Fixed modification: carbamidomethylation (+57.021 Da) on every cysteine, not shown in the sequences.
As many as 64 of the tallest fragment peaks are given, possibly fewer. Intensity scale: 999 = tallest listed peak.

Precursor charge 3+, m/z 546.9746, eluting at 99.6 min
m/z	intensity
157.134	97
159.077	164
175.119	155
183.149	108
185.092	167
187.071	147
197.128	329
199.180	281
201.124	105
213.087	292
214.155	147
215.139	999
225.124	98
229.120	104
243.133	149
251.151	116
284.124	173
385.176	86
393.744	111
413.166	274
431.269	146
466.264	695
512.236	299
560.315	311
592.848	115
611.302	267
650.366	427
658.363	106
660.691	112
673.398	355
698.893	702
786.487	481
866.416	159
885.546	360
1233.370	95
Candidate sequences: {"EIPDAEVVLIEQRK": "high"}
PTMs: none
Chemical formula: C72H123N19O24
Monoisotopic mass: 1637.8988 Da
Mass error: +1.9 ppm
Intensity explained: 79%
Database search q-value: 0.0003
Protein: Flavocytochrome C sulfide dehydrogenase (dhsU, O66598)
Position in protein: 64-77
Neutral mass: 1637.902 Da
Residues the ladder does not order: E1-I2, A5-V7, Q12-K14
Fragment assignments:
ion	m/z
a2	215.14
y12++	698.89
y12+++	466.26
y6	786.49
y11++	650.37
y7	885.55
y5	673.40
y4	560.32
PDAEV internal	512.24
PD internal	213.09
PDAE internal	413.17
PDAEVV internal	611.30
PDA internal	284.12
PD-CO internal	185.09
DA-CO internal	159.08
b2	243.13
DA internal	187.07
y3	431.27
y10++	592.85
y6++	393.74
EV-CO internal	201.12
EV internal	229.12
b2-H2O	225.12

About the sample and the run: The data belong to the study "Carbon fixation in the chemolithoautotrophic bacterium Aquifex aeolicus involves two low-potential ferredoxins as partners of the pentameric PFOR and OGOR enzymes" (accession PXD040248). The sample was sourced from Aquifex aeolicus. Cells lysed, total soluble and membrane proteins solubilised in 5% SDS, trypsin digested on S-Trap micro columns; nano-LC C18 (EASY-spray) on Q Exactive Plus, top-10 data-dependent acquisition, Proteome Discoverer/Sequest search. Sample details: strain: VF5; material: cells; medium: SME mineral medium with H2/CO2 and thiosulfate; time: late exponential phase; extract: soluble fraction. Proteolysis: trypsin. Precursors were fragmented using HCD.